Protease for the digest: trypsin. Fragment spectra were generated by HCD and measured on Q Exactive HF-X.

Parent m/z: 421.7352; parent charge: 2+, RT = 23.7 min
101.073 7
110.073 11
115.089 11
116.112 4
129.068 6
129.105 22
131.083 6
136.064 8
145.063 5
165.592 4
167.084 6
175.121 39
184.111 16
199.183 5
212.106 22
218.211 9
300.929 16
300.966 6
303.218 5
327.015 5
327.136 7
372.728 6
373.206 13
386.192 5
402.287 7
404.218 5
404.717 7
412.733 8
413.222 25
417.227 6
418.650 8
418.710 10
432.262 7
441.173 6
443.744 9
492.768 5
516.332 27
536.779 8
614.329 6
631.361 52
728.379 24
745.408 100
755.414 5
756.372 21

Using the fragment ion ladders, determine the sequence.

Converting the precursor at m/z 421.7352 (2+) to neutral mass gives 841.456 Da.

y ions: C-terminus first, starting mass water plus a proton (19.018):
y1 175.121: +156.103 = R
y2 303.218: +128.097 = K
y3 402.287: +99.069 = V
y4 516.332: +114.045 = N
y5 631.361: +115.029 = D
y6 745.408: +114.047 = N
From the final y ion to the full peptide (MH+): 97.06 = P

For the b series, read from the N-terminus and start from a proton (1.007):
b2 212.106: +211.099 = a gap that fits N + P (order open)
b3 327.136: +115.030 = D

The matched peptide is PNDNVKR, calculated mass 841.441 Da.

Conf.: confident, 99%
Identified fragments: 175.12 [y1]; 303.22 [y2]; 402.29 [y3]; 516.33 [y4]; 631.36 [y5]; 745.41 [y6]; 373.21 [y6(2+)]; 212.11 [b2]; 327.14 [b3]; 614.33 [y5-NH3]; 728.38 [y6-NH3]; 184.11 [a2]; 412.73 [precursor-H2O(2+)]; 413.22 [precursor-NH3(2+)]